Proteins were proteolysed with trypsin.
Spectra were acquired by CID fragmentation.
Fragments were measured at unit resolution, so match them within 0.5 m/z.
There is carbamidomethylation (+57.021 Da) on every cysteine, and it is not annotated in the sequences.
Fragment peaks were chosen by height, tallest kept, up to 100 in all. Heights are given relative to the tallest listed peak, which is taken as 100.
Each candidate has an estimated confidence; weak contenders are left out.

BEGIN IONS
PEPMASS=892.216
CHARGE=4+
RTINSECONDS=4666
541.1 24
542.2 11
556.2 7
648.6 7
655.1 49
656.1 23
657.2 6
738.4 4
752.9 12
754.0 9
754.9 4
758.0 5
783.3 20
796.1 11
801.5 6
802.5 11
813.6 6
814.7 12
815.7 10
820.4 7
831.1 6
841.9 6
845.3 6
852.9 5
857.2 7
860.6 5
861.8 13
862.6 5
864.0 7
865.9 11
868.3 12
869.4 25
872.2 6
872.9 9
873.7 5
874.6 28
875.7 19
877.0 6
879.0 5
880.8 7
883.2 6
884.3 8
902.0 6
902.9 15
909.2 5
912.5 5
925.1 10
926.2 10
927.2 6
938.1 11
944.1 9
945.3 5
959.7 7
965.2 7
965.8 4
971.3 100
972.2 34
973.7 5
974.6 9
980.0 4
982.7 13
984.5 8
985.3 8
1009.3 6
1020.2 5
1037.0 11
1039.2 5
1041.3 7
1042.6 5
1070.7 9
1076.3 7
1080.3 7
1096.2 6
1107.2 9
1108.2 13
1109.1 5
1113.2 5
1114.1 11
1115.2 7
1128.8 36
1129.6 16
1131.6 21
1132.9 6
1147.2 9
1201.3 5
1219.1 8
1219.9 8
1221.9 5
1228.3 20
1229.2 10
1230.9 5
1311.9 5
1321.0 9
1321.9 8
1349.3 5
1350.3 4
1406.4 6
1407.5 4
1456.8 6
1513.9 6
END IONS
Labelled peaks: 541.1 -> y5, 655.1 -> y6 +N, 868.3 -> y8 +NV, 925.1 -> y9 +G, 752.9 -> y13(2+), 1114.1 -> y30(3+), 845.3 -> b8, 1228.3 -> b22(2+), 1321.0 -> b23(2+) +W, 982.7 -> y17(2+) or b18(2+), 542.2 -> y5+i, 656.1 -> y6+i
Candidates, best first:
  ILLTSTSEVYGDPLIHPQPETYWGNVNPIGVR 0.99
PTMs: none
Chemical formula: C163H249N41O49
Explained intensity: 19%
Cleavages seen: 8 of 31
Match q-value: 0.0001
Measured neutral mass: 3564.835 Da
Stretches of unproven order: L3-E8, V9-P19, E20-Y22, N25-V26, P28-R32